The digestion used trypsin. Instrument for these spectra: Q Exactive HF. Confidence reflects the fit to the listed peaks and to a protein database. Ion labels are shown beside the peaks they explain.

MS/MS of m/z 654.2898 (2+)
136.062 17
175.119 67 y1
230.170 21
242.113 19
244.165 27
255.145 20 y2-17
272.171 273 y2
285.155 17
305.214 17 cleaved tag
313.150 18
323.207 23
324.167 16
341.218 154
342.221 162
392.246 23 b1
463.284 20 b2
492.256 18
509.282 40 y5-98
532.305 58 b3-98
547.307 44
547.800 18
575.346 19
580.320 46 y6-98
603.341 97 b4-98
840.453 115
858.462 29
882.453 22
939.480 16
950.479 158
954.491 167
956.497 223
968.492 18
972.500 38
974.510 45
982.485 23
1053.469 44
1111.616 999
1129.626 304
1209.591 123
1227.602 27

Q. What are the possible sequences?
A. (+304.21)-SAS(+79.97)APAS(+79.97)PR
Chance of being right: 99%

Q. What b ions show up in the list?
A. b1 and b2.

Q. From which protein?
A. RCG53354 (rCG_53354, A6JMY4), residues 538 to 546; the same sequence is also encoded elsewhere (other genes: 1).